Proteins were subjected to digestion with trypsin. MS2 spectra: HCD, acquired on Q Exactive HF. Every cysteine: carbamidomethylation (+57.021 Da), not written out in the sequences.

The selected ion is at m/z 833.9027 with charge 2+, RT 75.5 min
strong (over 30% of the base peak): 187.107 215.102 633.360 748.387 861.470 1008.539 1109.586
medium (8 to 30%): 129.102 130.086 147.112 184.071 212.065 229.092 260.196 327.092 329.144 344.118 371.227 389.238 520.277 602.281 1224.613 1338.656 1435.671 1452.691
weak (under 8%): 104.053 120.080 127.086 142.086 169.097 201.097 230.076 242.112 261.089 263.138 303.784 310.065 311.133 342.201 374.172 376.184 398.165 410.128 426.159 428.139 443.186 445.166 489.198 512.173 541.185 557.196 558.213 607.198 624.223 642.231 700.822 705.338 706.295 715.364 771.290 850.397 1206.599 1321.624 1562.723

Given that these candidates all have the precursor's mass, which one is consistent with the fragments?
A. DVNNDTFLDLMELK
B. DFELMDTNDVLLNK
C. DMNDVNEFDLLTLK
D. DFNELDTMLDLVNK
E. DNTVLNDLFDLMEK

A, i.e. DVNNDTFLDLMELK. Matched ions (b and y): 16 for A, 1 for B, 2 for C, 1 for D and 3 for E.

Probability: 99%
Interpreted peaks: 104.053 -> Imm-M | 120.080 -> Imm-F | 129.102 -> y1-H2O | 130.086 -> y1-NH3 | 147.112 -> y1 | 187.107 -> a2 | 201.097 -> int(NN-CO) | 215.102 -> b2 | 229.092 -> int(NN) | 230.076 -> int(ND) | 260.196 -> y2 | 261.089 -> int(ME) | 311.133 -> b3-H2O | 329.144 -> b3 | 342.201 -> int(LDL) | 344.118 -> int(NND) | 371.227 -> y3-H2O | 374.172 -> int(LME) | 376.184 -> int(FLD) | 389.238 -> y3 | 426.159 -> b4-NH3 | 443.186 -> b4 | 445.166 -> int(NNDT) | 489.198 -> int(DLME) | 520.277 -> y4 | 541.185 -> b5-NH3 | 558.213 -> b5 | 633.360 -> y5 | 642.231 -> b6-NH3 | 748.387 -> y6 | 861.470 -> y7 | 1008.539 -> y8 | 1109.586 -> y9 | 1206.599 -> y10-H2O | 1224.613 -> y10 | 1321.624 -> y11-NH3 | 1338.656 -> y11 | 1435.671 -> y12-NH3 | 1452.691 -> y12